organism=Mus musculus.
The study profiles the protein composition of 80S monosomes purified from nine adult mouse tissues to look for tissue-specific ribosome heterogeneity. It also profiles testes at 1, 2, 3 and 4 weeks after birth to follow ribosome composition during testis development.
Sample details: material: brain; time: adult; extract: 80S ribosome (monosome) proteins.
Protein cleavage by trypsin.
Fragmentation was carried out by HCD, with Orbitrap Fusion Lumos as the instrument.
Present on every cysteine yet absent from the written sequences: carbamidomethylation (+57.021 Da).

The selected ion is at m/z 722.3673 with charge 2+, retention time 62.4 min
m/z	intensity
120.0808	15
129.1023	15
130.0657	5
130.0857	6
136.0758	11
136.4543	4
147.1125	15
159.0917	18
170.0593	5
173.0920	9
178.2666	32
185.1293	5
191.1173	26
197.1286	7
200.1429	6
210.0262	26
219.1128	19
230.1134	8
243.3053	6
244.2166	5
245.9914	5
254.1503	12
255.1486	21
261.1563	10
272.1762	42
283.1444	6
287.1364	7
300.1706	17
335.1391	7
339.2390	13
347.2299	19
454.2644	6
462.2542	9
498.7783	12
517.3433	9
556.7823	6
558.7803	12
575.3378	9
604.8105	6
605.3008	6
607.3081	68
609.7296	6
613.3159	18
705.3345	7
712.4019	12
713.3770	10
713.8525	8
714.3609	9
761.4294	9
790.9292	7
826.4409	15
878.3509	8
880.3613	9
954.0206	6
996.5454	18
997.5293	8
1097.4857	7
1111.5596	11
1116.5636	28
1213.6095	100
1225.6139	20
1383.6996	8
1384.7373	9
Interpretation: AFNDGLNHLDSLK
Confidence: confident
Runners-up: none
Modified residues: none; Formula: C63H98N18O21; Backbone bonds with an ion: 9 of 12; Measured neutral mass: 1442.720 Da; Peptide ends: one end was not made by the enzyme; Order taken from the database: A1-F2, G5-L6, S11-L12
Peak identities: a2 = 191.1173, y11 = 1225.6139, b2 = 219.1128, y3 = 347.2299, y9 = 996.5454, y11++ = 613.3159, immonium F = 120.0808, y7 = 826.4409, y1-H2O = 129.1023, y1 = 147.1125, y9++ = 498.7783, y6 = 712.4019, y10 = 1111.5596, y4 = 462.2542, y5 = 575.3378, precursor-NH3++ 13C = 714.3609, precursor-NH3++ = 713.8525, b10 = 1097.4857, y1-NH3 = 130.0857